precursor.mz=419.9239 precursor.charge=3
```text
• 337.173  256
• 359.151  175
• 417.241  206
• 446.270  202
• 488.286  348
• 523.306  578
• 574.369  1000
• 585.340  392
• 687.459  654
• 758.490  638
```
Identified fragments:
  574.369 y5
  687.459 y6
  758.490 y7
  523.306 y10++
Peptide matches:
#1 VIASEALSAIRK (confidence 90%)
Molecular formula: C55H100N16O17
Monoisotopic mass: 1256.7452 Da
Precursor mass error: +3.7 ppm
Bonds covered: 4 of 11
Order not fixed by the main ion series: V1-I2, A3-E5, S8-K12

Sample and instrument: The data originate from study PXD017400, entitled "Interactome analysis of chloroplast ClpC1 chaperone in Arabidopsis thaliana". Derived from Arabidopsis thaliana. Sample conditions: material: rosette leaf, StrepTactin affinity eluate. The digestion used trypsin. The instrument in this experiment was Q Exactive.